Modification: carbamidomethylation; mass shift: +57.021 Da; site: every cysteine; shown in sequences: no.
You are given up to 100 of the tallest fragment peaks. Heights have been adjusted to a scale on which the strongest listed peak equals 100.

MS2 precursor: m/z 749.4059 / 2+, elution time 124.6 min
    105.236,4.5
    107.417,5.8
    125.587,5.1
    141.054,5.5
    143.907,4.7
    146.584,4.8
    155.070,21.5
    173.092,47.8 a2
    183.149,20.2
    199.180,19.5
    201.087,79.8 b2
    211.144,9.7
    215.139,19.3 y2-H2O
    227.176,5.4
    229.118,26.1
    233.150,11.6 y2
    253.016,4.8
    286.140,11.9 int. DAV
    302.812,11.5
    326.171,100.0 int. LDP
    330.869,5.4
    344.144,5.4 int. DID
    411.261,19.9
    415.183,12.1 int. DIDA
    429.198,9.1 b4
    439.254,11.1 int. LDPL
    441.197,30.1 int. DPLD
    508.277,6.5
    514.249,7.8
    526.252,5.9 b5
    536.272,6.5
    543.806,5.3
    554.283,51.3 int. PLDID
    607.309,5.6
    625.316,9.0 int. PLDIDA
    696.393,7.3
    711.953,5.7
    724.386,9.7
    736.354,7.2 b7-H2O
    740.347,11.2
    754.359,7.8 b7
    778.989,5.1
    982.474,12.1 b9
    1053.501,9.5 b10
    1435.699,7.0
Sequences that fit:
1) AELDPLDIDAVLLT (0.99)
Formula: C67H112N14O24; Calculated monoisotopic mass: 1496.7974 Da; Protein's organism: Saccharomyces cerevisiae; Measured neutral mass: 1496.797 Da; Termini: one end was not made by the enzyme; Order not shown by the fragments: A1-E2, L3-D4, L6-D7, I8-D9, V11-L12, L13-T14

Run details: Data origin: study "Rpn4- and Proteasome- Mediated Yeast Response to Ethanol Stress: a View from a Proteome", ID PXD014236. The sample under study is from Saccharomyces cerevisiae. Conditions of this sample: medium: YPD. Proteolytic enzyme: trypsin. Instrument | Q Exactive HF.